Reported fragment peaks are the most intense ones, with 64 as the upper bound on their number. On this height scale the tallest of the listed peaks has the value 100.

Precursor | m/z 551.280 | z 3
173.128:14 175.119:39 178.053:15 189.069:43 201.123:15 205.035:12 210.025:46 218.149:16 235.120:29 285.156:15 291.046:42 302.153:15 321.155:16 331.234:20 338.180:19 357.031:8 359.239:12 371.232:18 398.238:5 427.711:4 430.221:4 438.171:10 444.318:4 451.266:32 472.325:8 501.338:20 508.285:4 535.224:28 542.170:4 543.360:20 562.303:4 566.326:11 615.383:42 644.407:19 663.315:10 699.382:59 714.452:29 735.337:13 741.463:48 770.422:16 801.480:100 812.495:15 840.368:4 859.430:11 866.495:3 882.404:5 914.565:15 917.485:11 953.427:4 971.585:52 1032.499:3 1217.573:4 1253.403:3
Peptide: LSPHNADFAFTLYR
Posterior probability: 99%
Formula: C77H110N20O21; Calculated monoisotopic mass: 1650.8154 Da; Share of listed intensity explained: 29%; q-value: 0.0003; Stretches of unproven order: L1-S2, P3-H4, N5-A6, F10-T11
Peaks accounted for: 699.382 -> y5 | 175.119 -> y1 | 451.266 -> y3 | 535.224 -> internal PHNAD | 338.180 -> y2 | 770.422 -> y6 | 321.155 -> y2-NH3 | 201.123 -> b2 | 302.153 -> b6-NH3^2 | 173.128 -> a2 | 735.337 -> b7 | 917.485 -> y7 | 438.171 -> internal HNAD | 882.404 -> b8 | 1217.573 -> y10 | 1032.499 -> y8
Probably mixed in: MGLSVNGLLAK (2+), giving 189.069 -> b2 | 218.149 -> y2 | 331.234 -> y3 | 444.318 -> y4 | 501.338 -> y5 | 615.383 -> y6 | 714.452 -> y7 | 801.480 -> y8 | 914.565 -> y9 | 971.585 -> y10

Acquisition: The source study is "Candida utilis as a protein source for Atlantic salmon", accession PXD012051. Sample organism: Salmo salar. Recorded for this sample: material: blood plasma. Protein digestion was performed with trypsin. MS instrument: Q Exactive.